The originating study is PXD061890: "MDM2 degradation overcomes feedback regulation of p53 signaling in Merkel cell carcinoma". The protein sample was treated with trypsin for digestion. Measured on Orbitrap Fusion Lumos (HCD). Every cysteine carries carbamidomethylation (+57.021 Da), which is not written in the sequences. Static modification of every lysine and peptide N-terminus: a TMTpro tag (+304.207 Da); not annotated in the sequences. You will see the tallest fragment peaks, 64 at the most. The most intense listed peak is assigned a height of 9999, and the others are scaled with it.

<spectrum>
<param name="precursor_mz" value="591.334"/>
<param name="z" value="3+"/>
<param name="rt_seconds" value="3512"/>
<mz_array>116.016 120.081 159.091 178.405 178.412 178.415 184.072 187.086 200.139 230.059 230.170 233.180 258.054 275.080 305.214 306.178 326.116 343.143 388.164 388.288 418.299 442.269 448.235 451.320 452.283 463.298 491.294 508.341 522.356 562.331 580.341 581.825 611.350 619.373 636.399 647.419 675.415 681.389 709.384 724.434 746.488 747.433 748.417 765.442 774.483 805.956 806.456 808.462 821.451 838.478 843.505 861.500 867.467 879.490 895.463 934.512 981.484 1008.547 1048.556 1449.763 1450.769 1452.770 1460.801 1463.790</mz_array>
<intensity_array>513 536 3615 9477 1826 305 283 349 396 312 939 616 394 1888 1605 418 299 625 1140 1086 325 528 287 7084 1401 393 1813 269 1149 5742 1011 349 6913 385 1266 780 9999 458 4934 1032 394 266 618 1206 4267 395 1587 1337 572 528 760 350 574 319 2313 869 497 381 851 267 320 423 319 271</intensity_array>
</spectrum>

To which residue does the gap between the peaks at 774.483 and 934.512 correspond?
Gap: 160.029 | Match: cysteine (C) with carbamidomethylation | Residue mass: 160.031

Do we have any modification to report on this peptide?
None to report.

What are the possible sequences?
  WALVCNLCK (confidence 99%)

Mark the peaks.
451.320 y1, 611.350 y2, 306.178 y2 2+, 724.434 y3, 838.478 y4, 491.294 b1, 562.331 b2, 675.415 b3, 774.483 b4, 934.512 b5, 1048.556 b6, 821.451 y4-NH3, 981.484 y5-NH3, 463.298 a1, 647.419 a3, 746.488 a4, 275.080 int(CN), 388.164 int(CNL), 159.091 immonium W, 305.214 tag ion

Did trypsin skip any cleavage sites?
Count: 0.

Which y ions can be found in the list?
y1, y2, y3 and y4.

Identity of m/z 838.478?
m/z 838.478 is y4: the last 4 residues (NLCK), charge 1+.

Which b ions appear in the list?
b1, b2, b3, b4, b5 and b6.